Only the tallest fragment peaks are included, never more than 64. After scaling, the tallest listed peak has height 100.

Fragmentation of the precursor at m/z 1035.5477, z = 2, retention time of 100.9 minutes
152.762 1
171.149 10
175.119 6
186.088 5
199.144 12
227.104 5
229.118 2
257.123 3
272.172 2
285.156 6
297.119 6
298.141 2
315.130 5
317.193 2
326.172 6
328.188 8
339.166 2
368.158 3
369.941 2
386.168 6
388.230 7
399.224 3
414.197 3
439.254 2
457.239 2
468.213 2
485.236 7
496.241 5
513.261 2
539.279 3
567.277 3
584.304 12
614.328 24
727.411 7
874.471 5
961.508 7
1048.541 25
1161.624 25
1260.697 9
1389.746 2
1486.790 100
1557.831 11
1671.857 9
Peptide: VVEANAPEVLSSFLPEAAAR
Reliability: 99%
Alternatives: n/a
Modifications: none | Molecular formula: C92H148N24O30 | Precursor mass error: +0.7 ppm | Backbone bonds with an ion: 16 of 19 | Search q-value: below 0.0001 | Protein: tRNA (guanine-N(7)-)-methyltransferase (trmB, A0AAJ5V6S3) | Residues: 118-137 | Measured neutral mass: 2069.081 Da | Residues whose order the peaks leave open: P15-E16
Ions assigned: {"175.119": "y_1", "317.193": "y_3", "388.230": "y_4", "614.328": "y_6", "727.411": "y_7", "874.471": "y_8", "961.508": "y_9", "1048.541": "y_10", "1161.624": "y_11", "1260.697": "y_12", "1389.746": "y_13", "1486.790": "y_14", "1557.831": "y_15", "1671.857": "y_16", "199.144": "b_2", "328.188": "b_3", "399.224": "b_4", "513.261": "b_5", "584.304": "b_6", "496.241": "b_5-17", "567.277": "b_6-17", "171.149": "a_2", "186.088": "internal-AN", "227.104": "internal-PE", "229.118": "internal-VE", "257.123": "internal-ANA", "297.119": "internal-EAN-18", "298.141": "internal-APE", "315.130": "internal-EAN", "326.172": "internal-PEV", "386.168": "internal-EANA", "414.197": "internal-VEAN", "439.254": "internal-PEVL"}

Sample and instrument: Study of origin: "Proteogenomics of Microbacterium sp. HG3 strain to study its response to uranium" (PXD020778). The analysed material came from Microbacterium sp. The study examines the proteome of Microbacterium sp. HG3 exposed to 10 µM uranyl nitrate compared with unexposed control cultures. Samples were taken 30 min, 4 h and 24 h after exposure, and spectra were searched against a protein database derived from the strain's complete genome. Sample details: strain: HG3. Digested with trypsin. Acquisition was done on Q Exactive HF.